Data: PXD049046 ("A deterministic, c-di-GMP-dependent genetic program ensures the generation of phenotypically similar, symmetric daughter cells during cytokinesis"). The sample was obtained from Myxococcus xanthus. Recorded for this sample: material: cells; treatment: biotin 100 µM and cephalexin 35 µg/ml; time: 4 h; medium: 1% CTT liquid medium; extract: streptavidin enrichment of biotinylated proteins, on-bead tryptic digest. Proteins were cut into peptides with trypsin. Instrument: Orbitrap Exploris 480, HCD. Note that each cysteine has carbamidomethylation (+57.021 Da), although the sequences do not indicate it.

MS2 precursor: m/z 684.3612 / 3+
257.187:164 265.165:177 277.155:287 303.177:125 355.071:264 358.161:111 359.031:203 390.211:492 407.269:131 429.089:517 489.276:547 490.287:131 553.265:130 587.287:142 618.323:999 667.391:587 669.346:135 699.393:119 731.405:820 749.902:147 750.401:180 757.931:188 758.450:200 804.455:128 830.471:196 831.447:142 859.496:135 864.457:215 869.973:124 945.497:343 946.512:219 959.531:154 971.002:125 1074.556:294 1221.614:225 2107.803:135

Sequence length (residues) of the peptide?
It has 17 residues.

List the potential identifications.
LYFEPLTIEDVLEVSQR
Probability: 0.99

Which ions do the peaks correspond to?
{"y(5)": 618.323, "y(6)": 731.405, "y(4)": 489.276, "y(3)": 390.211, "y(8)": 945.497, "y(9)": 1074.556, "b(2)": 277.155, "b(10)": 1221.614, "b(7)": 864.457, "y(7)": 830.471, "y(13)(2+) iso1": 750.401, "b(8)-18": 959.531, "y(13)(2+)": 749.902, "int. PLTIED": 669.346, "b(4)": 553.265, "y(2)": 303.177, "int. IED": 358.161}

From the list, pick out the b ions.
b2, b4, b7 and b10.

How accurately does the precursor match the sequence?
Calculated m/z 684.3614 implies an error of -0.2 ppm.